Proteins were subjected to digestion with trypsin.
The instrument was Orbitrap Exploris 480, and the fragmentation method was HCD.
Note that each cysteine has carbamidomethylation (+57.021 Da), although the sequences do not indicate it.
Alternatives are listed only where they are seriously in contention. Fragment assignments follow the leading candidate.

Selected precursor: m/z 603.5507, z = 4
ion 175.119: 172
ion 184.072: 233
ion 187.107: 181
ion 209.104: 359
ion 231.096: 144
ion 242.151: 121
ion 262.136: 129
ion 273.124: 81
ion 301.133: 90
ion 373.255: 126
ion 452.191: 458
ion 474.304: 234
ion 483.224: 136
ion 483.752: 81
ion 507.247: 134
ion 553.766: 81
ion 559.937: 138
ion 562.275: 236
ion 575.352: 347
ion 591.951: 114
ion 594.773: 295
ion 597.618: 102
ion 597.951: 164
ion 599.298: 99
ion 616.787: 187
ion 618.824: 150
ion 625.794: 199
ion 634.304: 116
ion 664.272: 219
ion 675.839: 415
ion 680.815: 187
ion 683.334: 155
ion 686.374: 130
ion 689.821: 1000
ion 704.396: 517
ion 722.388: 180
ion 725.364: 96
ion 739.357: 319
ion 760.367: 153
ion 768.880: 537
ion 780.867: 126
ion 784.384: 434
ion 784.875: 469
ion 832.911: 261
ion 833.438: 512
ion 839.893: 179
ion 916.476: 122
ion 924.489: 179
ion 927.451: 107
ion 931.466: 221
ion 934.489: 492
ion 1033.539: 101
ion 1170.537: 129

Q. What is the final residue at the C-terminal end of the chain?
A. Arginine (R)

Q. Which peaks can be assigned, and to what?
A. 175.119 -> y1+, 209.104 -> b2+, 231.096 -> int. ET, 373.255 -> y3+, 452.191 -> b5+, 474.304 -> y4+, 575.352 -> y5+, 599.298 -> precursor-NH3++++, 616.787 -> b12-H2O++, 625.794 -> b12++, 664.272 -> b7+, 680.815 -> b13-H2O++, 689.821 -> b13++, 704.396 -> y6+, 739.357 -> b14++, 780.867 -> b15-H2O++, 833.438 -> y7+, 916.476 -> y8-H2O+, 934.489 -> y8+

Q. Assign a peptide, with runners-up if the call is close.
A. HAAGDPDVRETTQVTEETTVVR
Est. probability: 99%

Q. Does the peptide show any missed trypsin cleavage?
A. Missed sites: 1, after R9.